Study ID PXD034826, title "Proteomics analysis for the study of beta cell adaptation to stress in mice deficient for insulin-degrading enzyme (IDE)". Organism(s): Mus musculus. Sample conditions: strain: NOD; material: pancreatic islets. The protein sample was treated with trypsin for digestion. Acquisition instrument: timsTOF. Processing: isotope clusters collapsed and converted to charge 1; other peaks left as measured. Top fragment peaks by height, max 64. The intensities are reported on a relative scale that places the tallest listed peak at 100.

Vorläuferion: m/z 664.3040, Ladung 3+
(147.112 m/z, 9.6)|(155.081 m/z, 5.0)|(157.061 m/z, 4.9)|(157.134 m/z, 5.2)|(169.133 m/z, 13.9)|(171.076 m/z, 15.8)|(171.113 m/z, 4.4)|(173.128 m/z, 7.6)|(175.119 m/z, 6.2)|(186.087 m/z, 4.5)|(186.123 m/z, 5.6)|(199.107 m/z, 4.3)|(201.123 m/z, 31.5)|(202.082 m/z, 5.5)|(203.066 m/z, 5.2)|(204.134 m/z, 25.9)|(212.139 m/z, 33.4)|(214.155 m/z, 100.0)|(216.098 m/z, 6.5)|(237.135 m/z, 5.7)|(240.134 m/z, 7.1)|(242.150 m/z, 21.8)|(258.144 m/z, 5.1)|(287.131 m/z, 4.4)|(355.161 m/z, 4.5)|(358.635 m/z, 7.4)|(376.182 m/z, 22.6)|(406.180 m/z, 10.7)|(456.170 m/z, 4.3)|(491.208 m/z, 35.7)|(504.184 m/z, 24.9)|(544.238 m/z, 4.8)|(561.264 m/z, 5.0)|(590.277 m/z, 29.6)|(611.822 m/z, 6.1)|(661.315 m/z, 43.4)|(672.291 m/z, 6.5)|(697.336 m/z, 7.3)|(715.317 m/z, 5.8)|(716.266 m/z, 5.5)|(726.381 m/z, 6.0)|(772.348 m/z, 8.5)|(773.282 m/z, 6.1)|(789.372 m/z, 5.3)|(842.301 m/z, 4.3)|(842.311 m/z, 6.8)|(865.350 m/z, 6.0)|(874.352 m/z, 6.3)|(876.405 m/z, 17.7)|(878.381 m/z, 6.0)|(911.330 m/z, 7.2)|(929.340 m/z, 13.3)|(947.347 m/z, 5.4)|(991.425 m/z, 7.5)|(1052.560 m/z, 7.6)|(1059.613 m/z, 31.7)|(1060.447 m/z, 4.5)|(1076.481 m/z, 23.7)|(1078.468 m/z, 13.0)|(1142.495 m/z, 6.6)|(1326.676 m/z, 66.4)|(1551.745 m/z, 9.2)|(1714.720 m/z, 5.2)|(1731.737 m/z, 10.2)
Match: (cam)-AIQKDDGQSDSQAVDGDGK
ID confidence: medium, 70%
Assignments:
(147.112 m/z, 9.6) = y1|(155.081 m/z, 5.0) = n/a|(157.061 m/z, 4.9) = n/a|(157.134 m/z, 5.2) = n/a|(169.133 m/z, 13.9) = n/a|(171.076 m/z, 15.8) = n/a|(171.113 m/z, 4.4) = int. AV|(173.128 m/z, 7.6) = n/a|(175.119 m/z, 6.2) = n/a|(186.087 m/z, 4.5) = int. GQ|(186.123 m/z, 5.6) = y2-H2O|(199.107 m/z, 4.3) = n/a|(201.123 m/z, 31.5) = n/a|(202.082 m/z, 5.5) = n/a|(203.066 m/z, 5.2) = int. SD|(204.134 m/z, 25.9) = y2|(212.139 m/z, 33.4) = n/a|(214.155 m/z, 100.0) = a2|(216.098 m/z, 6.5) = int. QS|(237.135 m/z, 5.7) = n/a|(240.134 m/z, 7.1) = n/a|(242.150 m/z, 21.8) = b2|(258.144 m/z, 5.1) = n/a|(287.131 m/z, 4.4) = y6-NH3++|(355.161 m/z, 4.5) = n/a|(358.635 m/z, 7.4) = n/a|(376.182 m/z, 22.6) = y4|(406.180 m/z, 10.7) = n/a|(456.170 m/z, 4.3) = n/a|(491.208 m/z, 35.7) = y5|(504.184 m/z, 24.9) = n/a|(544.238 m/z, 4.8) = n/a|(561.264 m/z, 5.0) = n/a|(590.277 m/z, 29.6) = y6|(611.822 m/z, 6.1) = n/a|(661.315 m/z, 43.4) = y7|(672.291 m/z, 6.5) = n/a|(697.336 m/z, 7.3) = n/a|(715.317 m/z, 5.8) = n/a|(716.266 m/z, 5.5) = n/a|(726.381 m/z, 6.0) = n/a|(772.348 m/z, 8.5) = y8-NH3|(773.282 m/z, 6.1) = n/a|(789.372 m/z, 5.3) = y8|(842.301 m/z, 4.3) = n/a|(842.311 m/z, 6.8) = n/a|(865.350 m/z, 6.0) = n/a|(874.352 m/z, 6.3) = n/a|(876.405 m/z, 17.7) = y9|(878.381 m/z, 6.0) = n/a|(911.330 m/z, 7.2) = n/a|(929.340 m/z, 13.3) = n/a|(947.347 m/z, 5.4) = n/a|(991.425 m/z, 7.5) = y10|(1052.560 m/z, 7.6) = n/a|(1059.613 m/z, 31.7) = n/a|(1060.447 m/z, 4.5) = y11-H2O|(1076.481 m/z, 23.7) = n/a|(1078.468 m/z, 13.0) = y11|(1142.495 m/z, 6.6) = n/a|(1326.676 m/z, 66.4) = n/a|(1551.745 m/z, 9.2) = n/a|(1714.720 m/z, 5.2) = n/a|(1731.737 m/z, 10.2) = y17-H2O